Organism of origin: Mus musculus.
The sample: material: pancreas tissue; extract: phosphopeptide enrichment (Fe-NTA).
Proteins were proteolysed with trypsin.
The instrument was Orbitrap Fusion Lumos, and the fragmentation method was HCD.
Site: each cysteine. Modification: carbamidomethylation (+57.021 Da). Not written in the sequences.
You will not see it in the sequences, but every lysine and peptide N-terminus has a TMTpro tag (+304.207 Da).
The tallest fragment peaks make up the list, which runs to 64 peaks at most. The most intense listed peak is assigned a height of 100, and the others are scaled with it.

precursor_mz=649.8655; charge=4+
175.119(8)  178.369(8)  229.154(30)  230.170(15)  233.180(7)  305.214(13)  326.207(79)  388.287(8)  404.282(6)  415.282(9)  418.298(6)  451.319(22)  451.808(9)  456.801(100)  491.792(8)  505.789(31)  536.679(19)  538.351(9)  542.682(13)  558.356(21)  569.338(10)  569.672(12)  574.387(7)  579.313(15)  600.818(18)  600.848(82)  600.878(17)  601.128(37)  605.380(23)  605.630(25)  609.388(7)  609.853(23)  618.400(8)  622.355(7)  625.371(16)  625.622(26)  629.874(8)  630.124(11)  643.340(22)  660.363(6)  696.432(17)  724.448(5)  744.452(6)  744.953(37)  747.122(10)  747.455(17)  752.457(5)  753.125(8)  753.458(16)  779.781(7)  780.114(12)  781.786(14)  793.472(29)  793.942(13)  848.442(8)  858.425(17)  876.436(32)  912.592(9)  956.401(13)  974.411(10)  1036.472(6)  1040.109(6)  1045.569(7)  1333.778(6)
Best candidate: VAVVRT[Phospho]PPKS[Phospho]PSASK, 0.99
Elemental formula: C91[13C]21H195N23[15N]6O35P2 | Monoisotopic mass: 2595.4372 Da | Precursor error: -1.7 ppm | Intensity explained: 30% | Backbone bonds with an ion: 8 of 14 | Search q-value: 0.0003 | Protein: Microtubule-associated protein tau (Mapt, P10637)
Fragment ions:
  451.32 y_1
  538.35 y_2
  609.39 y_3
  793.47 y_5
  793.94 y_9 2+
  404.28 b_1
  574.39 b_3
  415.28 b_5 2+
  505.79 b_6 2+
  744.95 y_9-H3PO4 2+
  912.59 b_6-H3PO4
  456.80 b_6-H3PO4 2+
  625.37 prec-H3PO4 4+
  305.21 cleaved tag
  625.62 prec-H3PO4 4+ M+1